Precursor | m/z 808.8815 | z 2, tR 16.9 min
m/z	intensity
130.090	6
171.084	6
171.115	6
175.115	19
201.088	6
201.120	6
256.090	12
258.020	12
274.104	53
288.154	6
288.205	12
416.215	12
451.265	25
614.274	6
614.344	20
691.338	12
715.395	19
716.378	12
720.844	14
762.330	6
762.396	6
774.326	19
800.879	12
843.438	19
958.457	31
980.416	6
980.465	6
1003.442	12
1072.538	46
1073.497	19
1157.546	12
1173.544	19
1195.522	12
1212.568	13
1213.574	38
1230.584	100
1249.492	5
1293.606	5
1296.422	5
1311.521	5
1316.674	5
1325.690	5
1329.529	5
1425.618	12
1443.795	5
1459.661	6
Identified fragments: y2 = 288.205; y3 = 451.265; y6 = 843.438; y7 = 958.457; y9 = 1173.544; y10 = 1230.584; b3 = 274.104; b8 = 774.326; b10 = 1003.442; y10-H2O = 1212.568; y12-H2O++ = 720.844; b3-H2O = 256.090; b13-NH3 = 1425.618
Rank 1: ASDLGTNDQTYYIR (confidence 99%)
PTMs: none
Precursor error: +0.4 ppm
Intensity explained: 48%
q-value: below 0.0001
Stretches of unproven order: A1-D3, T6-N7, Q9-T10, I13-R14

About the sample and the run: Protease for the digest: trypsin. Source instrument: TripleTOF 6600+.